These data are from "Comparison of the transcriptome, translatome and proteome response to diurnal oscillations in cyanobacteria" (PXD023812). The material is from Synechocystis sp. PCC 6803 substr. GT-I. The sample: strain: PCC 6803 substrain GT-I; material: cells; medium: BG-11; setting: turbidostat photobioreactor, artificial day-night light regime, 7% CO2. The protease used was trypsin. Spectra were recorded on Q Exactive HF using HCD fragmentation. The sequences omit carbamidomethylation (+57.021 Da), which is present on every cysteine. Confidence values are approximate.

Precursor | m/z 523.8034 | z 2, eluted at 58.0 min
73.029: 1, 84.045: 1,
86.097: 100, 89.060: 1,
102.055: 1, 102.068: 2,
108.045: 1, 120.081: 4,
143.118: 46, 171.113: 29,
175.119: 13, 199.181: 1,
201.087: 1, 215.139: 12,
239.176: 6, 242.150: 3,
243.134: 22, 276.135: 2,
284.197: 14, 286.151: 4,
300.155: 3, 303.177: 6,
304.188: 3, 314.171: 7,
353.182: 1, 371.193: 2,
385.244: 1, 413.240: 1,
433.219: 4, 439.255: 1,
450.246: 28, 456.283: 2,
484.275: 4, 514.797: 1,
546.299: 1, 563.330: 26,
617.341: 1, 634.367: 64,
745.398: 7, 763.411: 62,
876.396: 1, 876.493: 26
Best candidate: GLLEAIFQR, secure
Chemical formula: C48H79N13O13 | Calculated mass: 1045.5920 Da | Error: +0.2 ppm | Intensity explained: 95% | Bonds covered: 7 of 8 | Protein match: Phenylalanine--tRNA ligase beta subunit (pheT, P74296) | Position in protein: 629-637 | Taxon: Synechocystis sp. | Measured neutral mass: 1045.592 Da | Residues the ladder does not order: G1-L2
Assignments: imm. L/I = 86.097 | y5 = 634.367 | y6 = 763.411 | a2 = 143.118 | b2 = 171.113 | y3 = 450.246 | y4 = 563.330 | y7 = 876.493 | internal LE = 243.134 | b3 = 284.197 | y1 = 175.119 | internal LE-CO = 215.139 | internal LEA = 314.171 | y6-H2O = 745.398 | y2 = 303.177 | y2-NH3 = 286.151 | imm. F = 120.081 | y3-NH3 = 433.219 | b5 = 484.275 | internal FQ = 276.135 | a5 = 456.283 | imm. E-H2O = 84.045 | prec-H2O++ = 514.797 | a4 = 385.244 | b4 = 413.240 | imm. E = 102.055 | y5-NH3 = 617.341 | internal EA = 201.087 | y4-NH3 = 546.299